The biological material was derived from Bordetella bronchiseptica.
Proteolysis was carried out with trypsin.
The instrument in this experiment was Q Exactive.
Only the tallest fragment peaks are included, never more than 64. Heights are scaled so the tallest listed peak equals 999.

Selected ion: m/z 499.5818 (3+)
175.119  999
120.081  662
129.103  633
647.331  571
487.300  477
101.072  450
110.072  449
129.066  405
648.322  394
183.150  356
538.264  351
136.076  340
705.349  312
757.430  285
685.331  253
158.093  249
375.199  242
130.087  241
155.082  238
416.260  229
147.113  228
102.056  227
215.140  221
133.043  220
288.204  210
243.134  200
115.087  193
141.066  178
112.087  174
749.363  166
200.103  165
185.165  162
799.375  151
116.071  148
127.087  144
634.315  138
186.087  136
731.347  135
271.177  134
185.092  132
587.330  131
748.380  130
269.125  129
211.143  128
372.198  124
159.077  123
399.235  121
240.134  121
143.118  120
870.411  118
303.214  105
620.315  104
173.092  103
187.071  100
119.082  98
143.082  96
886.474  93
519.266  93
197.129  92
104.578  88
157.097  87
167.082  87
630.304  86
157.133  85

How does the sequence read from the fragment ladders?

For precursor m/z 499.5818 and charge 3+: neutral mass 1495.724 Da.

Reading the y ions from the C-terminus, with water plus a proton (19.018) as the start:
y1 175.119: +156.101 = R
y2 288.204: +113.085 = L/I
y3 416.260: +128.056 = Q
y4 487.300: +71.040 = A
y5 647.331: +160.031 = C(+57.02)
y6 748.380: +101.049 = T
Beyond the last y ion, up to the whole peptide (MH+): 748.35 = a gap (residues unknown)

The b series goes from the N-terminus, and its starting value is a proton (1.007):
b ion 372.198: +371.191 = a gap (residues unknown)
b ion 519.266: +147.068 = F
b ion 648.322: +129.056 = E
b ion 749.363: +101.041 = T

Putting the steps together: (371.191 Da)FETTC(cam)AQLR. This is not a full sequence. L = Leu or Ile.

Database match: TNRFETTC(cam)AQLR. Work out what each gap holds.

371.191 = TNR (calculated 371.192)
Whole peptide: calculated 1495.720 Da, measured 1495.724.

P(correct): 99%
Peak identities:
101.072: Imm-Q
102.056: Imm-E
112.087: Imm-R-NH3
120.081: Imm-F
133.043: Imm-C(cam)
158.093: y1-NH3
175.119: y1
271.177: y2-NH3
288.204: y2
372.198: b3
399.235: y3-NH3
416.260: y3
487.300: y4
519.266: b4
620.315: a5
630.304: b5-H2O
647.331: y5
648.322: b5
731.347: b6-H2O
748.380: y6
749.363: b6